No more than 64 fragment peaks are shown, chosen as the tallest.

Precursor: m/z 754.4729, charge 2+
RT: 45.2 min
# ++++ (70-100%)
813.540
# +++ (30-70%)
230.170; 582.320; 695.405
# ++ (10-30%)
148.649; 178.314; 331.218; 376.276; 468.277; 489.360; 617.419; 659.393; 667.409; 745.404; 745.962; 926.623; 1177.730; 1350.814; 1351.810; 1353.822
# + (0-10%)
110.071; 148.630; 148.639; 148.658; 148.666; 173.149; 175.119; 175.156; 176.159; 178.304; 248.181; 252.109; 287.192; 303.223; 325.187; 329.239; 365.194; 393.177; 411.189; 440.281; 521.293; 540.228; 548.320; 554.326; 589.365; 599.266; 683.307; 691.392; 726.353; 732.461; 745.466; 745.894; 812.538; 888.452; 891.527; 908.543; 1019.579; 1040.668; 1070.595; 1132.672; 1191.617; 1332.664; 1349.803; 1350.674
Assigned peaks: 376.276 [y1], 489.360 [y2], 617.419 [y3], 813.540 [y5], 926.623 [y6], 1040.668 [y7], 1177.730 [y8], 589.365 [y8++], 331.218 [b1], 468.277 [b2], 582.320 [b3], 695.405 [b4], 891.527 [b6], 1019.579 [b7], 1132.672 [b8], 303.223 [a1], 440.281 [a2], 554.326 [a3], 667.409 [a4], 745.466 [parent-H2O++], 745.962 [parent-NH3++], 252.109 [int. HN], 325.187 [int. NIP], 365.194 [int. HNI], 110.071 [imm H], 230.170 [intact tag]
Candidate: (+229.16)-THNIPVQLK(+229.16) [99%]
PTMs: a TMT 6/10/11-plex tag on the N-terminus and a TMT 6/10/11-plex tag on K9
Calculated monoisotopic mass: 1506.9288 Da
Explained intensity: 64%

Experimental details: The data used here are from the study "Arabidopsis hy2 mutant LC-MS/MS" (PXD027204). Sample: Arabidopsis thaliana. The sample: strain: Col-4; material: seedlings; genotype: wild type; medium: half-strength Murashige and Skoog, 1% sucrose, agar; fraction: 5. Protease for the digest: trypsin. Setup: Orbitrap Fusion Lumos, HCD.